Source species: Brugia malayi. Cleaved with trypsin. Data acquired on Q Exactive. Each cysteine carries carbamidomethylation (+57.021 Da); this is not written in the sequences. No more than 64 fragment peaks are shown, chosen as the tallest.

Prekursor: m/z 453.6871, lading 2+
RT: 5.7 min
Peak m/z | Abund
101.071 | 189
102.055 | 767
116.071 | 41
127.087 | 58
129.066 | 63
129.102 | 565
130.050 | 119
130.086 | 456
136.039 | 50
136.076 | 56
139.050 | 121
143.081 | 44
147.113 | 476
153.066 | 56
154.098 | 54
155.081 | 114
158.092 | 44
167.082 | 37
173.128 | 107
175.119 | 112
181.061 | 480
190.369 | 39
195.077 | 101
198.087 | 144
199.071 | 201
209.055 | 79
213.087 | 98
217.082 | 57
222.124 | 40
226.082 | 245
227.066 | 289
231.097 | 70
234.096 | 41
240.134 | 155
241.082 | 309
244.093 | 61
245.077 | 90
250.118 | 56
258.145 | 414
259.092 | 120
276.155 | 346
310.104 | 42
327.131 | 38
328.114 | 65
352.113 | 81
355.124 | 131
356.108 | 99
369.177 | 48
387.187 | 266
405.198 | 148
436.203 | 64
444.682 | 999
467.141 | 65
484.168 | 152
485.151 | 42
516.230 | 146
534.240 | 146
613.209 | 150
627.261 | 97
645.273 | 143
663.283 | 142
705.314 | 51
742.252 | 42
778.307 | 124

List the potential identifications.
1. QDEEEEK | 0.99

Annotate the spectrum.
- 101.071: a1
- 102.055: immonium E
- 129.102: y1-H2O
- 130.086: y1-NH3
- 147.113: y1
- 217.082: DE-CO internal
- 226.082: b2-H2O
- 227.066: b2-NH3
- 231.097: EE-CO internal
- 241.082: EE-H2O internal
- 244.093: b2
- 245.077: DE internal
- 258.145: y2-H2O
- 259.092: EE internal
- 276.155: y2
- 355.124: b3-H2O
- 356.108: b3-NH3
- 387.187: y3-H2O
- 405.198: y3
- 444.682: p-H2O^2+
- 484.168: b4-H2O
- 485.151: b4-NH3
- 516.230: y4-H2O
- 534.240: y4
- 613.209: b5-H2O
- 645.273: y5-H2O
- 663.283: y5
- 742.252: b6-H2O
- 778.307: y6

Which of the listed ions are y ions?
y1, y2, y3, y4, y5 and y6.